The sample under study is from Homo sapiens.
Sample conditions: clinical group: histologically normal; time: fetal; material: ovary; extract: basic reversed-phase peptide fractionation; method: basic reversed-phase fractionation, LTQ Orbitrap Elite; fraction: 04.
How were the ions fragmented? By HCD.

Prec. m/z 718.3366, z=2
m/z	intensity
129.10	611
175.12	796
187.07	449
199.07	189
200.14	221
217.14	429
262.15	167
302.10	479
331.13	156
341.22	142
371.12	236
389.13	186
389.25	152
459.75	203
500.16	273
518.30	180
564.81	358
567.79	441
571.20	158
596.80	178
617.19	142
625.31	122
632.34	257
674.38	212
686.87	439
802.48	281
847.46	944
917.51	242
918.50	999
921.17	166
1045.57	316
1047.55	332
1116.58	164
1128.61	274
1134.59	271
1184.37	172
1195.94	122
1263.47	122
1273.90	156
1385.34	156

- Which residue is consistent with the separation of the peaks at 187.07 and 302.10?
  The gap is 115.03, which matches aspartate (D), residue mass 115.03.

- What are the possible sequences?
  ADDSEAKSNELTR
Estimated probability: 99%
Other possibilities: nothing close

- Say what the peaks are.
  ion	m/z
y8	918.50
y7	847.46
y1	175.12
b3	302.10
b2	187.07
y10(2+)	567.79
y9	1047.55
b5-H2O	500.16
y10	1134.59
y5	632.34
b4-H2O	371.12
int(AK)	200.14
y8(2+)	459.75
b4	389.13
y4	518.30
y10-H2O	1116.58
b6-H2O	571.20
int(SNE)	331.13
y3	389.25
y11(2+)	625.31

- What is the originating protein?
  Nucleoprotein TPR (TPR, P12270), residues 293 to 305.

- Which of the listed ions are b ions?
  b2, b3 and b4.

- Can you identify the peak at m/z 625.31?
  It is y11(2+) at m/z 625.31: the last 11 residues (DSEAKSNELTR), charge 2+.